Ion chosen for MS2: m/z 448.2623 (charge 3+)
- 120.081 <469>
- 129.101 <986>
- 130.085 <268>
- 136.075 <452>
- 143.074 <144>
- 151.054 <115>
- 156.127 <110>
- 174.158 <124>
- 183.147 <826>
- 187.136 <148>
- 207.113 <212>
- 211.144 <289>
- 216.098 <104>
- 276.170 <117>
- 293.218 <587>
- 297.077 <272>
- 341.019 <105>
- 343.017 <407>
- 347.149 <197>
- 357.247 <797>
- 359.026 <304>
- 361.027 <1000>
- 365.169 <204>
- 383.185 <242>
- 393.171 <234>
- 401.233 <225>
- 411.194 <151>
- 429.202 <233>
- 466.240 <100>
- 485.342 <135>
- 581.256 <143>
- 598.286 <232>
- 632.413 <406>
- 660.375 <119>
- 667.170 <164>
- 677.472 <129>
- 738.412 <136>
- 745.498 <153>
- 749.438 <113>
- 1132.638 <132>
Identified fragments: 120.081 is immonium F; 129.101 is y1-18; 130.085 is y1-17; 183.147 is a2; 211.144 is b2; 357.247 is y3; 383.185 is b4; 485.342 is y4; 581.256 is b6-17; 598.286 is b6; 632.413 is y5; 745.498 is y6; 1132.638 is y10
Peptide: PLGDTNIFKPIK
Confidence in the match: 99%
Mods: none; Elemental formula: C63H103N15O17; Theoretical neutral mass: 1341.7656 Da; Mass error: -0.4 ppm; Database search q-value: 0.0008; Order taken from the database: P1-L2, G3-D4, T5-N6, P10-K12

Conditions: The digestion used trypsin.